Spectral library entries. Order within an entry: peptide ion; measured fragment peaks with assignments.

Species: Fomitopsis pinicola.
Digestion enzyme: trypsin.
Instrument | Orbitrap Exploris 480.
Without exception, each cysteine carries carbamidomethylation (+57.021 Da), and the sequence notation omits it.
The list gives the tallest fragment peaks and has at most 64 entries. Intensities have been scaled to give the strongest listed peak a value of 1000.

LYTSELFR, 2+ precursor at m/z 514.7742
(915.453 m/z, 151) [y_7]
(897.459 m/z, 117) [y_7-H2O]
(752.391 m/z, 507) [y_6]
(734.401 m/z, 63)
(654.436 m/z, 69)
(651.353 m/z, 150) [y_5]
(595.268 m/z, 59)
(393.587 m/z, 59)
(277.156 m/z, 134) [b_2]
(249.160 m/z, 484) [a_2]
(226.550 m/z, 1000)
(204.371 m/z, 54)
(175.119 m/z, 174) [y_1]
(173.128 m/z, 150)
(171.149 m/z, 68)
(136.075 m/z, 715) [imm. Y]
(129.103 m/z, 154)
(120.081 m/z, 136) [imm. F]
Probability: 99%